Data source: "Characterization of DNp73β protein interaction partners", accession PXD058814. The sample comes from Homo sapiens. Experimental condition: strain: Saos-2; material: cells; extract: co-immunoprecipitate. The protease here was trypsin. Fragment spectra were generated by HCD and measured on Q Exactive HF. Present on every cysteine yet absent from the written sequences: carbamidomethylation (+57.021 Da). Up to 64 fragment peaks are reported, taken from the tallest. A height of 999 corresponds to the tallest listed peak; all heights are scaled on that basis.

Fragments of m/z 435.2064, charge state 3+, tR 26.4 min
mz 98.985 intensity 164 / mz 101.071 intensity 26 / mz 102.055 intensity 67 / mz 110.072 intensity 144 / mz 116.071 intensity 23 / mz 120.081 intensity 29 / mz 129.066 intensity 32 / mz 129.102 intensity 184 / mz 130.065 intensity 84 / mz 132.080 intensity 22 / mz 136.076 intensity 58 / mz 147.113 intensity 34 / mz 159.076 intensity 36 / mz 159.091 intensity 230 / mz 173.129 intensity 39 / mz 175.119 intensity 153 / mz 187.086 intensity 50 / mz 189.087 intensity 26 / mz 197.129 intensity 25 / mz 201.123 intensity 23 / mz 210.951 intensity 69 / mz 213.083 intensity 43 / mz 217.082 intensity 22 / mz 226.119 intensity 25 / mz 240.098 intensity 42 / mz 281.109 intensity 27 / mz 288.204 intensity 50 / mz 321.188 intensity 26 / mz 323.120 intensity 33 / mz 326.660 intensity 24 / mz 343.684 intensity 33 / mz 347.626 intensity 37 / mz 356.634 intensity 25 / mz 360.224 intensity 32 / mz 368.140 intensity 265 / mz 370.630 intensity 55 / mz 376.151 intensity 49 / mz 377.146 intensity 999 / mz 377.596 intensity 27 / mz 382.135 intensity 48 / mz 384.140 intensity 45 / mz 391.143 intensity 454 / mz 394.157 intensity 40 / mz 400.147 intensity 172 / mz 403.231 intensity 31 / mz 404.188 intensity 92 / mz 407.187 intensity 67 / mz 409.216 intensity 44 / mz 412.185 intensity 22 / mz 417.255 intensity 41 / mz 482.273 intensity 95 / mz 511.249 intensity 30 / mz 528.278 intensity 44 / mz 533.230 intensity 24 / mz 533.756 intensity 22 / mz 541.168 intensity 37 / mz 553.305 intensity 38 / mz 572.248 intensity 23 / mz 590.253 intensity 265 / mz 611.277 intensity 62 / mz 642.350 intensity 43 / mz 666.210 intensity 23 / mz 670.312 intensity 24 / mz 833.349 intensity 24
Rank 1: KDVQGWGENDR
Posterior probability: 99%
Elemental formula: C54H82N18O20; Calculated mass: 1302.5953 Da; Share of listed intensity explained: 19%; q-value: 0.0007; Specificity: one end was not made by the enzyme
Labelled peaks:
y5	590.253
imm. W	159.091
y1	175.119
y3	404.188
imm. E	102.055
b5	528.278
b5-NH3	511.249
imm. Q	101.071
b2-H2O	226.119
y7	833.349
y4	533.230